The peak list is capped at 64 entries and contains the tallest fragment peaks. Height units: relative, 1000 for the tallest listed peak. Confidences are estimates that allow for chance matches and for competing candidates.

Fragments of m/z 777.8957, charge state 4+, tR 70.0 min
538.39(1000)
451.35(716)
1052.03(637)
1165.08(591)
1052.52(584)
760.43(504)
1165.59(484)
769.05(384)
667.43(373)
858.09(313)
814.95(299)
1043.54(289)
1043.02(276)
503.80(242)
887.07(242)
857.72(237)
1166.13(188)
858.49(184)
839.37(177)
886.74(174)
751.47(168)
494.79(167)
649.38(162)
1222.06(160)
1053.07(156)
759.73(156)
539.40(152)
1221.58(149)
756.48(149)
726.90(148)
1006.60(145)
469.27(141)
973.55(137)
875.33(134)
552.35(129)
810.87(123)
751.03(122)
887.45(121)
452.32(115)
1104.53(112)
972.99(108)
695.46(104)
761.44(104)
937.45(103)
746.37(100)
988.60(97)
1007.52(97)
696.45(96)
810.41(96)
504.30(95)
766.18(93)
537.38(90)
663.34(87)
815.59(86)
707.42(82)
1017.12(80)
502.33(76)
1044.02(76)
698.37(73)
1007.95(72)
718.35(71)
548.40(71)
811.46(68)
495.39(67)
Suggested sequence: SEEETSPLVTHQNPAGPVASAPELESK(+304.21) - 99%
Mods: a TMTpro tag on K27 | Calculated monoisotopic mass: 3107.5583 Da | Intensity explained: 47% | Bond coverage: 11 of 26 | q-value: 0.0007 | From protein: Neutral amino acid transporter A (SLC1A4, P43007) | Residues: 502-528 | Precursor neutral mass: 3107.554 Da
Fragment matches: {"451.35": "y1", "452.32": "y1 M+1", "503.80": "y6(2+)", "538.39": "y2", "539.40": "y2 M+1", "548.40": "a5", "649.38": "y3-18", "663.34": "b6", "667.43": "y3", "726.90": "b13(2+)", "760.43": "b7", "761.44": "b7 M+1", "810.87": "b15(2+)", "937.45": "b18(2+)", "972.99": "b19(2+)", "988.60": "y6-18", "1006.60": "y6", "1007.52": "y6 M+1", "1043.02": "b21-18(2+)", "1052.03": "b21(2+)", "1165.08": "b23(2+)", "1221.58": "b24(2+)"}

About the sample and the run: The sample analysed here came from Homo sapiens. The sample: strain: Ramos; material: cells; extract: streptavidin enrichment of probe-labelled proteins (protein-directed ABPP); method: TMT multiplex, MS3, Orbitrap; multiplexed conditions: DMSO or competitors FWG-1A, FWG-1B, FWG-2A, FWG-2B (50 µM, 3 h) followed by alkyne probes FWG-3A, FWG-3B, FWG-4A, FWG-4B (10 µM, 1 h); fraction: 03. Cleaved with trypsin. Acquired with CID fragmentation. MS2 resolution: low (0.5 m/z tolerance).